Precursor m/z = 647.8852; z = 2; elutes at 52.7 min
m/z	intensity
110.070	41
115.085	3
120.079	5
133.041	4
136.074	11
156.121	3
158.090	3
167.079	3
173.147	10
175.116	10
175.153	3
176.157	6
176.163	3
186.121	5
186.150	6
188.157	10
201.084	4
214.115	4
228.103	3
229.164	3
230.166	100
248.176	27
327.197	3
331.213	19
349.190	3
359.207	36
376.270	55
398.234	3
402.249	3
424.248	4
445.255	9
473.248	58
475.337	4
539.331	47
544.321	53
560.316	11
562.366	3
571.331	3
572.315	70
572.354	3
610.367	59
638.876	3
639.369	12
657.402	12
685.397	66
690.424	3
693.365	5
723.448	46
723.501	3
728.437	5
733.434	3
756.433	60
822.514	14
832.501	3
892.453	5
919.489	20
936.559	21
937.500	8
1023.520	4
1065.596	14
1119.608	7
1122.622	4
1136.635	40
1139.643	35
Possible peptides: {"[+229.1629]-ENVLAYK[+229.1629]": "confident, 99%"}
Molecular formula: C54[13C]8H101N11[15N]2O16
Cleavages seen: 6 of 6
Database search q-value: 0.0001
Protein: Ubiquitin carboxyl-terminal hydrolase 46 (Usp46, P62069)
Residues: 61-67
Protein's organism: Mus musculus
Precursor neutral mass: 1293.756 Da
Ion assignments:
136.074: imm Y
186.121: int. NV-CO
214.115: int. NV
230.166: whole tag
327.197: int. NVL
331.213: a(1)
359.207: b(1)
376.270: y(1)
398.234: int. NVLA
445.255: a(2)
473.248: b(2)
539.331: y(2)
544.321: a(3)
572.315: b(3)
610.367: y(3)
638.876: parent-H2O 2+
639.369: parent-NH3 2+
657.402: a(4)
685.397: b(4)
723.448: y(4)
728.437: a(5)
756.433: b(5)
822.514: y(5)
919.489: b(6)
936.559: y(6)

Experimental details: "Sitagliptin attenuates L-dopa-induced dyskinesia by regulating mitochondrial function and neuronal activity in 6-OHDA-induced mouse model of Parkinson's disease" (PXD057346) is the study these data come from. The sample was prepared from Mus musculus. The study tests whether sitagliptin, an antidiabetic drug, reduces L-dopa-induced dyskinesia in a mouse model of Parkinson's disease made by unilateral 6-OHDA lesion. Lesioned mice received L-dopa with vehicle or with sitagliptin for 11 days, and striatal proteomes were compared by TMT 11-plex labelling with high-pH fractionation. The sample: run type: fraction series; material: striatum; mixed conditions: vehicle + L-dopa and sitagliptin + L-dopa; fraction: fraction 01. Digestion: trypsin. Instrument and fragmentation method: Orbitrap Exploris 240, HCD.